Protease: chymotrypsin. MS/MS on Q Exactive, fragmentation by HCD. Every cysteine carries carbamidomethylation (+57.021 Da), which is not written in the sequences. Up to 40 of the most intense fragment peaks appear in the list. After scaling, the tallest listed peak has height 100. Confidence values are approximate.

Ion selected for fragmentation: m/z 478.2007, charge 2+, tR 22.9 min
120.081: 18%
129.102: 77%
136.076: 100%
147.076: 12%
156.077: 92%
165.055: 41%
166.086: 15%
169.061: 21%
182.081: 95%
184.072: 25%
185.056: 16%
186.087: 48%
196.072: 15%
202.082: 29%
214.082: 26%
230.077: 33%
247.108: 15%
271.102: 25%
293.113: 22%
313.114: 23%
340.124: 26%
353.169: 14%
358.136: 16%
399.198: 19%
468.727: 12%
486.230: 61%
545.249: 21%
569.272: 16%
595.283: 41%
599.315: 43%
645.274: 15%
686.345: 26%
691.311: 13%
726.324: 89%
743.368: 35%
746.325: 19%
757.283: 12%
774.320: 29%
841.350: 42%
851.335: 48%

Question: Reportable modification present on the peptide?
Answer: No reportable modification.

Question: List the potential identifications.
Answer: NDMRQEY
Conf.: 0.99
Also possible: none found

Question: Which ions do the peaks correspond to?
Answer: 136.076 (immonium Y) | 182.081 (y1) | 202.082 (a2) | 230.077 (b2) | 293.113 (y2-H2O) | 545.249 (internal-MRQE) | 595.283 (y4) | 645.274 (b5) | 726.324 (y5) | 746.325 (a6) | 774.320 (b6) | 841.350 (y6)

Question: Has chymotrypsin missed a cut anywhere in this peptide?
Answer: Missed cleavages: none.

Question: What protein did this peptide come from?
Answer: Keratin, type I cytoskeletal 9 (KRT9, P35527), residues 324 to 330.

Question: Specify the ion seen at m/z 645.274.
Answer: m/z 645.274 is due to b5, that is, the first 5 residues (NDMRQ), charge 1+.